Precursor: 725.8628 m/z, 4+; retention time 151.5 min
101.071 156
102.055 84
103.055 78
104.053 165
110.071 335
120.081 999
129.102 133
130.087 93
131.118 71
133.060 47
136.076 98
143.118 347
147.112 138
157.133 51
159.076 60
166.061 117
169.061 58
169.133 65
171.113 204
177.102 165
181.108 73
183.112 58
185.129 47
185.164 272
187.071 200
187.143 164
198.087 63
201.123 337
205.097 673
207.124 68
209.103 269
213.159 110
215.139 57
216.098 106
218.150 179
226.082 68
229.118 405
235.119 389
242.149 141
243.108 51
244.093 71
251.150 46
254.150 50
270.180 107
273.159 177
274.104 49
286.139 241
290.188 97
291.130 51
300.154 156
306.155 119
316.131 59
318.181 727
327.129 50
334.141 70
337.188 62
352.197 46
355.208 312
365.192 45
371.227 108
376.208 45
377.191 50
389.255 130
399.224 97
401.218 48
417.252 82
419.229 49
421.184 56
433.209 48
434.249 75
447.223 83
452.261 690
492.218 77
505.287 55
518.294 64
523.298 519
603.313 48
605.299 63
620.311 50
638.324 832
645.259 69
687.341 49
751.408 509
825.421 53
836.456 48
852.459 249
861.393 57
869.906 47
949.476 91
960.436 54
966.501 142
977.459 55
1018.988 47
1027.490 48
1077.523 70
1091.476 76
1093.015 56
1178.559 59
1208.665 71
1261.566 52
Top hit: FGIVEGLMTTIHAYTGDQNTLDAPHAK, 99%
PTMs: none | Elemental formula: C128H198N34O41S | Calculated monoisotopic mass: 2899.4174 Da | Precursor mass error: +1.6 ppm | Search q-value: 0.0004 | Order not shown by the fragments: F1-G2, E5-G6, T9-I11, H12-G16, D17-Q18
Marked peaks:
147.112 → y1
218.150 → y2
355.208 → y3
452.261 → y4
523.298 → y5
638.324 → y6
751.408 → y7
376.208 → y7^2
852.459 → y8
966.501 → y9
605.299 → y11^2
869.906 → y16^2
1027.490 → y19^2
1093.015 → y20^2
205.097 → b2
318.181 → b3
417.252 → b4
603.313 → b6
129.102 → y1-H2O
130.087 → y1-NH3
201.123 → y2-NH3
434.249 → y4-H2O
620.311 → y6-H2O
949.476 → y9-NH3
1077.523 → y10-NH3
861.393 → y16-NH3^2
1018.988 → y19-NH3^2
177.102 → a2
290.188 → a3
389.255 → a4
143.118 → int. GI-CO
159.076 → int. TG
169.061 → int. EG-H2O
171.113 → int. GI
181.108 → int. HA-CO
185.164 → int. IV-CO
187.071 → int. EG
187.143 → int. TI-CO
198.087 → int. NT-H2O
207.124 → int. PH-CO
209.103 → int. HA
213.159 → int. IV
215.139 → int. TI
216.098 → int. NT
229.118 → int. VE
235.119 → int. PH
243.108 → int. QN
244.093 → int. DQ
251.150 → int. IH
270.180 → int. GIV
274.104 → int. TGD
286.139 → int. VEG
300.154 → int. EGL
306.155 → int. APH
316.131 → int. MTT-H2O
334.141 → int. MTT
352.197 → int. TIH
377.191 → int. APHA
399.224 → int. GIVE
421.184 → int. DAPH
447.223 → int. LMTT
101.071 → imm(Q)
102.055 → imm(E)
104.053 → imm(M)
110.071 → imm(H)
120.081 → imm(F)
136.076 → imm(Y)

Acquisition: Proteins were proteolysed with trypsin. Spectra were acquired by HCD fragmentation; the instrument was Q Exactive.